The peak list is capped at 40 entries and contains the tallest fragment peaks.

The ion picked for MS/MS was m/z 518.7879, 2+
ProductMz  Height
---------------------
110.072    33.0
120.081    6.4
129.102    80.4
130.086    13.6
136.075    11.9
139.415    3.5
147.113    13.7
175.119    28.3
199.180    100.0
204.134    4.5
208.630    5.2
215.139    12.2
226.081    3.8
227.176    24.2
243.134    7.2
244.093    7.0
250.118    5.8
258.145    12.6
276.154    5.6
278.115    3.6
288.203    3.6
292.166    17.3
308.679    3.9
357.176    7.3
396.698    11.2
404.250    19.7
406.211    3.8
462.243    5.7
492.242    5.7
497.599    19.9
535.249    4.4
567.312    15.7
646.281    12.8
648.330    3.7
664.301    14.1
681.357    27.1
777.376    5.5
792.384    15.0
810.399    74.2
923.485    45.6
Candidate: ILENYKEK
Match probability: 99%
Other candidates: -
Modifications: none
Elemental formula: C47H77N11O15
Calculated mass: 1035.5601 Da
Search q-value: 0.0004
Precursor neutral mass: 1035.561 Da
Identified fragments: 147.11 y1, 276.15 y2, 404.25 y3, 567.31 y4, 681.36 y5, 810.40 y6, 923.49 y7, 462.24 y7^2, 227.18 b2, 129.10 y1-H2O, 130.09 y1-NH3, 258.15 y2-H2O, 792.38 y6-H2O, 396.70 y6-H2O^2, 199.18 a2, 215.14 int(LE-CO), 226.08 int(EN-H2O), 243.13 int(LE), 244.09 int(EN), 250.12 int(NY-CO), 278.12 int(NY), 292.17 int(YK), 357.18 int(LEN), 406.21 int(NYK), 535.25 int(ENYK), 136.08 imm. Y

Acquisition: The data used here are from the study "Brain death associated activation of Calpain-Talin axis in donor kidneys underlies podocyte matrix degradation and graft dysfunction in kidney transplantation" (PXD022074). The biological source of the sample is Homo sapiens. Recorded for this sample: run type: fraction series; material: kidney cortex biopsy, pooled; fraction: gel slice 13. The protein sample was treated with trypsin for digestion. Data acquired on Q Exactive HF.